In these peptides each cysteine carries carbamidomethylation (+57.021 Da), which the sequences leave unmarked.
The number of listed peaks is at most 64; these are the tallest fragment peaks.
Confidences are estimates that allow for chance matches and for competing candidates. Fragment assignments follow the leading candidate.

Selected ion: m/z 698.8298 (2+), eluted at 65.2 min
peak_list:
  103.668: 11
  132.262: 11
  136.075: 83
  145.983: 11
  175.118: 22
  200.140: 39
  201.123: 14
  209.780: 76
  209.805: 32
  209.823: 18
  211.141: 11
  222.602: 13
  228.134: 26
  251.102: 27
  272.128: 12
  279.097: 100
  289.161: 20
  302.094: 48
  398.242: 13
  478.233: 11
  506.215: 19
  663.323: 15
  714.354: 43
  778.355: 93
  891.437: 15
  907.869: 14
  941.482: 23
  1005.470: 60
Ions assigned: 175.12 (y1 +R) | 289.16 (y2 +N) | 663.32 (y5 +NM[Oxidation]I) | 778.36 (y6 +D) | 891.44 (y7 +I) | 1005.47 (y8 +N) | 279.10 (b2 +YD) | 506.22 (b4 +IN) | 714.35 (y6-CH4SO) | 941.48 (y8-CH4SO) | 251.10 (a2) | 200.14 (internal-IN-CO) | 228.13 (internal-IN) | 136.08 (immonium Y)
Matches: {"YDINIDNM[Oxidation]INR": "99%"}
Formula: C58H93N17O21S; Calculated mass: 1395.6453 Da; Error: -0.2 ppm; Matched intensity: 66%; Cleavages seen: 7 of 10; Protein match: D-3-phosphoglycerate dehydrogenase (BSQ49_11115, A0A3Q8CDC4); Position in protein: 338-348; Taxon: Liquorilactobacillus hordei; Observed mass: 1395.645 Da

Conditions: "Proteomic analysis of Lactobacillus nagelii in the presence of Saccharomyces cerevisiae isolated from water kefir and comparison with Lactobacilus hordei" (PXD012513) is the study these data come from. Cultures TCA-precipitated, acetone washed, urea lysis with glass-bead disruption, DTT reduction, chloroacetamide alkylation, trypsin digestion, C18 desalting; nanoLC C18 120 min gradient on Q Exactive HF, data-dependent HCD, label-free. Conditions of this sample: organism: Liquorilactobacillus hordei; strain: TMW 1.1822; material: whole culture cells; treatment: none (single culture); time: 10 hour; medium: water kefir medium. Enzymatic digestion was performed using trypsin. Instrument = Q Exactive HF; fragmentation = HCD.